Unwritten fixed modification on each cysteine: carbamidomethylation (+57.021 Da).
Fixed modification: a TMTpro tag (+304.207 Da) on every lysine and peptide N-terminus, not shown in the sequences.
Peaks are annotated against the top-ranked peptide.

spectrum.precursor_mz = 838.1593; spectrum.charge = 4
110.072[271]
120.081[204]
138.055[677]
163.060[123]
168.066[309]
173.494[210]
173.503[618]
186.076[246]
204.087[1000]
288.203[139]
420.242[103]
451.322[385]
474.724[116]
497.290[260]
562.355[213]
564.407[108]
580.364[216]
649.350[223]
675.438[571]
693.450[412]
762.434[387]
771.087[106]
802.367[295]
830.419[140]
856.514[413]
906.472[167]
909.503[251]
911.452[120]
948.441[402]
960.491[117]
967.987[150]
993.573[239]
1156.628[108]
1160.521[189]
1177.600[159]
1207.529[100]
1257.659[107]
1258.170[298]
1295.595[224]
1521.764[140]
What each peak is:
110.072	immonium H
138.055	ox HexNAc fragment
168.066	ox HexNAc-2H2O
186.076	ox HexNAc-H2O
204.087	ox HexNAc
420.242	b1
451.322	y1
497.290	y5^2
562.355	y2-H2O
580.364	y2
675.438	y3-H2O
693.450	y3
771.087	Y0^3
856.514	y4
906.472	Y2^3
960.491	Y3^3
993.573	y5
1257.659	Y1^2
1258.170	Y1^2+i
Best match: DNATQEEILHYLEK with an N-glycan of about 1038 Da, composition not settled (prob. 90%)

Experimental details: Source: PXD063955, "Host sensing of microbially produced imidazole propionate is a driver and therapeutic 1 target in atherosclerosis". organism=Mus musculus. Digestion of the proteins employed trypsin. The peptide ions were fragmented by HCD; the mass spectrometer was Orbitrap Fusion.